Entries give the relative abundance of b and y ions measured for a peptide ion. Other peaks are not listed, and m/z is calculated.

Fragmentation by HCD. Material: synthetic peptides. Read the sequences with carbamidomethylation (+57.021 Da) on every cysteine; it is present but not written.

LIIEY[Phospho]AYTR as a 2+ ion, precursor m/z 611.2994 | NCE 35
175.12	140	y1
227.18	350	b2
276.17	100	y2
439.23	80	y3
441.67	10	y6^2
498.22	50	y7^2
510.27	120	y4
753.30	430	y5
882.34	559	y6
995.42	999	y7
1108.51	60	y8

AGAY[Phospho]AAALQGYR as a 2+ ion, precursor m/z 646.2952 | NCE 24
129.07	70	b2
175.12	140	y1
200.10	200	b3
338.18	90	y2
395.20	659	y3
443.13	679	b4
514.17	529	b5
523.26	779	y4
546.75	110	y9^2
582.27	719	y10^2
585.21	559	b6
610.78	320	y11^2
636.35	839	y5
656.24	440	b7
707.38	999	y6
769.33	280	b8
778.42	779	y7
849.46	659	y8
897.39	160	b9
954.41	30	b10
1092.49	290	y9
1117.47	50	b11
1163.52	30	y10

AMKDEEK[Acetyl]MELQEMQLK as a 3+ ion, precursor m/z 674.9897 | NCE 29
147.11	280	y1
203.08	140	b2
260.20	230	y2
388.26	180	y3
388.70	30	y6^2
437.70	539	b7^2
445.24	60	y7^2
446.21	60	b4
519.30	440	y4
567.74	130	b9^2
575.25	140	b5
648.34	809	y5
704.29	180	b6
752.84	50	b12^2
776.40	999	y6
874.40	839	b7
889.48	879	y7
910.94	110	y14^2
1005.44	260	b8
1018.52	539	y8
1134.48	559	b9
1149.56	340	y9